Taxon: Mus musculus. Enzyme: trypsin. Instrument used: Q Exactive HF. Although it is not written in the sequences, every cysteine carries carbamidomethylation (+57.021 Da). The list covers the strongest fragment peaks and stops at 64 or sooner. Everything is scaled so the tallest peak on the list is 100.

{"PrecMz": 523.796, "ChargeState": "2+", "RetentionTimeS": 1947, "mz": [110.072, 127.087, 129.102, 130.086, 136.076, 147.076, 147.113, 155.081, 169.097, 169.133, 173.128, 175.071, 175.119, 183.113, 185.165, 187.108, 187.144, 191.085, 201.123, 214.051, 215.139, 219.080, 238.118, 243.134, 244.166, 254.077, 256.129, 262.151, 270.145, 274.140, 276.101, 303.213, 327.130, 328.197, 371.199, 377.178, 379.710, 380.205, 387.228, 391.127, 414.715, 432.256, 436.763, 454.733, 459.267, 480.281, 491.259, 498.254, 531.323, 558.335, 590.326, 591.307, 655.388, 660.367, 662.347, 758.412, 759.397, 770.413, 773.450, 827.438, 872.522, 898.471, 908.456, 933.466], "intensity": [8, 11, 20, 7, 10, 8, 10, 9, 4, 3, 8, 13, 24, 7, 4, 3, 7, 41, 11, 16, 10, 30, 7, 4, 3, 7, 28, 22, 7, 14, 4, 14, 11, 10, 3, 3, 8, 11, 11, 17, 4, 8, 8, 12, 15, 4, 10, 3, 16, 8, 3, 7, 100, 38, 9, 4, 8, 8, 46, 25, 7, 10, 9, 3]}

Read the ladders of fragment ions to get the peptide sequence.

Precursor record: m/z 523.796 | charge 2+ | neutral mass 1045.577 Da.

y ladder, starting at 19.018 for water plus a proton, read from the C-terminus:
y1 175.119: +156.101 = R
y2 303.213: +128.094 = K
y3 432.256: +129.043 = E
y4 531.323: +99.067 = V
y5 660.367: +129.044 = E
y6 773.450: +113.083 = L/I
y7 872.522: +99.072 = V
Last y -> MH+ (whole peptide): 174.06 = perhaps S + S

b series, read from the N-terminus, starting from a proton (1.007):
b2 175.071: +174.064 = perhaps S + S
b3 274.140: +99.069 = V

Putting the steps together: [174.064 Da]VLEVEKR. This is not a full sequence. Leu and Ile weigh the same, so both are written L.

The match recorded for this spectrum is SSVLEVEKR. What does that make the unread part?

174.064: SS, 174.064 by calculation
Its calculated mass is 1045.577 Da, and the precursor gives 1045.577.

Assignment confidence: very high, 99%
Explained peaks: 147.08 [a2], 175.07 [b2], 175.12 [y1], 256.13 [b3-H2O], 274.14 [b3], 303.21 [y2], 432.26 [y3], 436.76 [y7^2+], 480.28 [y8^2+], 498.25 [b5-H2O], 531.32 [y4], 660.37 [y5], 773.45 [y6], 872.52 [y7]
Likely co-fragmented peptide: M(+15.99)AGDPVANVR [z=2] - 219.08 [b2], 276.10 [b3], 391.13 [b4], 459.27 [y4], 558.34 [y5], 655.39 [y6], 770.41 [y7], 827.44 [y8], 898.47 [y9]